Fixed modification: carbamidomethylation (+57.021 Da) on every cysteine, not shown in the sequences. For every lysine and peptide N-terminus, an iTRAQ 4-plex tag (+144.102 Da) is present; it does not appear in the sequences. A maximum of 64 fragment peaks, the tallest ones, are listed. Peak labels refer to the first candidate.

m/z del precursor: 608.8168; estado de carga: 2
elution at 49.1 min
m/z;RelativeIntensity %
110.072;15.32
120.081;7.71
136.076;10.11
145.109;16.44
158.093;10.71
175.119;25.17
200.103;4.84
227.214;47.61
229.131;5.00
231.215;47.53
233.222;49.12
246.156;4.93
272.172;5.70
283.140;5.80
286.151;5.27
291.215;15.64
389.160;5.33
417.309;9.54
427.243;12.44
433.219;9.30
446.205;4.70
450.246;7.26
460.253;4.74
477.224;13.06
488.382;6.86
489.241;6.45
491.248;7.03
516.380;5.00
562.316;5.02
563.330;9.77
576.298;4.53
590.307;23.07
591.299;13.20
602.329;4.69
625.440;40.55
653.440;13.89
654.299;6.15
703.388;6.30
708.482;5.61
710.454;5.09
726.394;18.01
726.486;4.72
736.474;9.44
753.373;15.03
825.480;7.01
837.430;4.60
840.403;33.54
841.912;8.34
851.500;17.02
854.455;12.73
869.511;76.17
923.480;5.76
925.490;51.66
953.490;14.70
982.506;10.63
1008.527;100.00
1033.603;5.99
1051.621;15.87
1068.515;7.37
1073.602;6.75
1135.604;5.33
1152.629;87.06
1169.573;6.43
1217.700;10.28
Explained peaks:
120.081 imm. F
136.076 imm. Y
145.109 tag ion
158.093 y1-NH3
175.119 y1
229.131 y2-NH3
246.156 y2
286.151 y3-NH3
427.243 b3-CH4SO
433.219 y4-NH3
450.246 y4
563.330 y5
654.299 b4
703.388 b5-CH4SO
726.394 y6
837.430 y7-NH3
854.455 y7
925.490 y8
Peptide matches:
  M[Oxidation]AQYIFGAR: firm, 99%
Molecular formula: C52[13C]3H85N14[15N]O14S; Precursor error: -0.1 ppm; Backbone bonds with an ion: 7 of 8; Protein: Small ribosomal subunit protein uS2 (rpsB, Q5F5F3); Observed mass: 1215.619 Da; Residues whose order the peaks leave open: F6-G7
Apparently also in the isolation window: KVHTDISYLACAR [z=3] - y4 477.224, y5 590.307, y6 753.373, y7 840.403, b5 869.511, y8 953.490, y9 1068.515

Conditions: Species of origin: Neisseria gonorrhoeae. Recorded for this sample: material: cells; medium: GC agar; time: 20 h growth; extract: whole-cell lysate, tryptic peptides; itraq channels: reference strain ATCC 49226 (114) and three cephalosporin-resistant clinical isolates (115, 116, 117). Peptides were produced with trypsin as the protease. MS used: Q Exactive.